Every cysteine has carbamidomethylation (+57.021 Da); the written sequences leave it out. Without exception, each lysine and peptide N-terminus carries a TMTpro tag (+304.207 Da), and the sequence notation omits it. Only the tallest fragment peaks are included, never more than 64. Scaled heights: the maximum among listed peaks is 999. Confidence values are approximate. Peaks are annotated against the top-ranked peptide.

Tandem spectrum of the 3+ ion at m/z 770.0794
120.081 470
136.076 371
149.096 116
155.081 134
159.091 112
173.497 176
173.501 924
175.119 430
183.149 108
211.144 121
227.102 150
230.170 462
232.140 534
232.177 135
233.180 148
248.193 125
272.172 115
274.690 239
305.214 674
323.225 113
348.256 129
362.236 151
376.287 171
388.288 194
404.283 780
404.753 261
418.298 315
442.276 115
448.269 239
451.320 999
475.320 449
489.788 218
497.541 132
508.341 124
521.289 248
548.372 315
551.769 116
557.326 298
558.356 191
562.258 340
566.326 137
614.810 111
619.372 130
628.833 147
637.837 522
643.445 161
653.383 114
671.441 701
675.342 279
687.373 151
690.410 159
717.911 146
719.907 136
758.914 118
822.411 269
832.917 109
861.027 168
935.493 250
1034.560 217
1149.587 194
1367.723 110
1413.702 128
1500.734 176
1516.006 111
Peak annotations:
- 120.081: F immonium
- 136.076: Y immonium
- 155.081: int(PG)
- 175.119: y1
- 232.140: y2
- 305.214: intact tag
- 376.287: a1
- 404.283: b1
- 404.753: b5++
- 448.269: b6++
- 489.788: b7-H2O++
- 558.356: b3
- 562.258: y6
- 628.833: b9-H2O++
- 637.837: b9++
- 643.445: a4
- 671.441: b4
- 675.342: y7
- 687.373: b10++
- 822.411: y8
- 935.493: y9
- 1034.560: y10
- 1149.587: y11
- 1413.702: y13
- 1500.734: y14
Proposed sequence: VPGLHSTYDVLFLGTGDGR
Confidence: 0.99
Modified residues: only the fixed ones
Chemical formula: C98[13C]7H163N25[15N]2O31
Theoretical neutral mass: 2307.2184 Da
Bonds covered: 13 of 18
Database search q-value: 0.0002
Source protein: Semaphorin 4B (Sema4b, F1LSV0)
Location: 572-590
Neutral mass: 2307.216 Da

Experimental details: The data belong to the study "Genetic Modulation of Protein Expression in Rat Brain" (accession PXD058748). Taxon: Rattus norvegicus. Sample details: material: whole brain. Protein digestion was performed with trypsin. Note that the data were acquired on Orbitrap Fusion with HCD fragmentation.